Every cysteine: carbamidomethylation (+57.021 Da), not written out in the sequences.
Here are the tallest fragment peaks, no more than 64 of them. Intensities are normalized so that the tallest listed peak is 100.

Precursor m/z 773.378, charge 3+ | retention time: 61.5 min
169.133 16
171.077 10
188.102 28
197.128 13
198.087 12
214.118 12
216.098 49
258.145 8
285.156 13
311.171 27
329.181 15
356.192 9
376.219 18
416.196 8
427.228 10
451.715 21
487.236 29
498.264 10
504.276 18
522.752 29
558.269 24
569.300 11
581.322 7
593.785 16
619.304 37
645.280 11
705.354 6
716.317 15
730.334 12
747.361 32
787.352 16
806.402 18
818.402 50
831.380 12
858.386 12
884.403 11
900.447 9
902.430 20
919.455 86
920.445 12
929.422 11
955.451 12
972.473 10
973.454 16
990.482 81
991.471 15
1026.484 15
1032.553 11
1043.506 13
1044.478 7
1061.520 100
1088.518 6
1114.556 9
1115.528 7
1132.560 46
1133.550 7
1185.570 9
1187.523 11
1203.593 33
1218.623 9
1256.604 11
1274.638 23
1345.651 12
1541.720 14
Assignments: a2 at 188.102, b2-18 at 198.087, int(AAA) at 214.118, b2 at 216.098, y2-17 at 258.145, int(AAAA) at 285.156, b3-18 at 311.171, b3 at 329.181, y3 at 376.219, y8-17^2 at 451.715, y9-17^2 at 487.236, y4 at 504.276, y10-17^2 at 522.752, y11-17^2 at 558.269, y12-17^2 at 593.785, y5 at 619.304, y6-17 at 730.334, y6 at 747.361, y18-18^2 at 806.402, y7 at 818.402, b9 at 831.380, b10-18 at 884.403, b10 at 902.430, y8 at 919.455, b11-18 at 955.451, y9-18 at 972.473, b11 at 973.454, y9 at 990.482, b12-18 at 1026.484, y10-18 at 1043.506, b12 at 1044.478, y10 at 1061.520, y11-18 at 1114.556, b13 at 1115.528, y11 at 1132.560, y12-18 at 1185.570, y12 at 1203.593, y13-18 at 1256.604, y13 at 1274.638, y14 at 1345.651
ID: NTIDSSAAAAAAAAAAATAQDQTQK
Conf.: high, 99%
Modifications: none
Chemical formula: C93H156N30O39
Calculated monoisotopic mass: 2317.1146 Da
Explained intensity: 79%
Backbone bonds with an ion: 16 of 24
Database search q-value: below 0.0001
Taxon: Sordaria macrospora
Precursor neutral mass: 2317.112 Da
Order taken from the database: N1-T2, D4-A9, T23-K25

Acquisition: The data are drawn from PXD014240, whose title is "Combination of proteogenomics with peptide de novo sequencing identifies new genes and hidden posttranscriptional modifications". Sample organism: Sordaria macrospora. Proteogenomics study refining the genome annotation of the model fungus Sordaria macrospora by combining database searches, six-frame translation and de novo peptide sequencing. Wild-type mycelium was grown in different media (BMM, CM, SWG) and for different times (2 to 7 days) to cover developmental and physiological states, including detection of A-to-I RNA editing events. Sample details: strain: R19027 (wild type); genotype: wild type; genome: PRJNA391581; material: mycelium; time: 7 days; medium: BMM liquid medium; method: trypsin digestion, pH 8. Digested with trypsin.